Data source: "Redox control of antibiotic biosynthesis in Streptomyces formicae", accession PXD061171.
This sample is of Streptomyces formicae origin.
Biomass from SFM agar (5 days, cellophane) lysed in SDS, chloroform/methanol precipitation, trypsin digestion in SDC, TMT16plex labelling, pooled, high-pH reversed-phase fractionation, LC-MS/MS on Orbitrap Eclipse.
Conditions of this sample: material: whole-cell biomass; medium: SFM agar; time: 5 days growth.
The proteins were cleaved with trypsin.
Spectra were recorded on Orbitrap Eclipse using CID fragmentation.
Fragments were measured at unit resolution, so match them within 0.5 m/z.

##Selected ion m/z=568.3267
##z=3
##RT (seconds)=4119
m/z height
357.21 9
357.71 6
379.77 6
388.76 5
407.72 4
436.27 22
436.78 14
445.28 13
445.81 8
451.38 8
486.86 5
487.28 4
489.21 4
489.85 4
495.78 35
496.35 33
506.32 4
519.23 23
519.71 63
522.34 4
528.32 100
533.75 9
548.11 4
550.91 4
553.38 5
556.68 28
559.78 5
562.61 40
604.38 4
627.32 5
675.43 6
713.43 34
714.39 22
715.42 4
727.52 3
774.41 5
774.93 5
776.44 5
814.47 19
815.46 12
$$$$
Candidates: {"(+304.21)-EAVATLTPEQLAR": 0.99}
Modifications: a TMTpro tag on the N-terminus
Elemental formula: C68[13C]7H128N18[15N]2O24
Calculated monoisotopic mass: 1701.9586 Da
Matched intensity: 34%
Measured neutral mass: 1701.958 Da
Residues whose order the peaks leave open: E1-V3, P8-R13
Fragment ions:
357.21: y6^2
407.72: y7^2
436.27: b6-18^2
445.28: b6^2
495.78: b7^2
562.61: precursor-18^3
604.38: b3
675.43: b4
713.43: y6
776.44: b5
814.47: y7
815.46: y7 isotope